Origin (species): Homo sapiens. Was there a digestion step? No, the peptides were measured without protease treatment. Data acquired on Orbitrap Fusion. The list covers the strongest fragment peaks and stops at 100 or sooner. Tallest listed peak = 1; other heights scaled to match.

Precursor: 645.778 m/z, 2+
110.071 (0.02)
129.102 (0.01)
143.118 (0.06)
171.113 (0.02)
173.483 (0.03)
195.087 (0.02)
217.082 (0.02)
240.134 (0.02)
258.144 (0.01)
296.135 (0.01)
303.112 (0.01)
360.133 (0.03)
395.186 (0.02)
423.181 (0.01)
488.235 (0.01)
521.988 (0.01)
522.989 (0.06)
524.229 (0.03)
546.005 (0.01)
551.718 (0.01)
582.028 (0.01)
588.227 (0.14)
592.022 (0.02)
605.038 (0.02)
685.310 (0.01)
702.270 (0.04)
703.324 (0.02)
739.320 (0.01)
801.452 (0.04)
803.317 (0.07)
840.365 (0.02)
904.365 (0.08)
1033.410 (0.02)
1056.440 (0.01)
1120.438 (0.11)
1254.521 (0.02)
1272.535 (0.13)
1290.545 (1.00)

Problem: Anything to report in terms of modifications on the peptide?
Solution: Yes, record oxidation on M12.

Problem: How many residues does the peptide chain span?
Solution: Number of residues: 12.

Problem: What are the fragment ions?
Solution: 303.112 -> y2 +HM[Oxidation], 360.133 -> y3 +G, 588.227 -> y5 +PM, 702.270 -> y6 +N, 803.317 -> y7 +T, 904.365 -> y8 +T, 1033.410 -> y9 +E, 1120.438 -> y10 +S, 171.113 -> b2 +GL, 258.144 -> b3 +S, 488.235 -> b5 +ET, 703.324 -> b7 +TN, 296.135 -> y3-64, 524.229 -> y5-64, 739.320 -> y7-64, 840.365 -> y8-64, 1056.440 -> y10-64, 551.718 -> y10-18^2, 240.134 -> b3-18, 685.310 -> b7-18, 143.118 -> a2, 1290.545 -> precursor, 423.181 -> internal PMGH, 110.071 -> immonium H

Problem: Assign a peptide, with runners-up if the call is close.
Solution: GLSETTNPMGHM[Oxidation]
P(correct): 0.98

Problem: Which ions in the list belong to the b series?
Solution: b2, b3, b5 and b7.

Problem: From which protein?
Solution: Transcription factor 12 (TCF12, Q99081), residues 671 to 682.

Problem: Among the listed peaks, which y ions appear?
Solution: y2, y3, y5, y6, y7, y8, y9 and y10.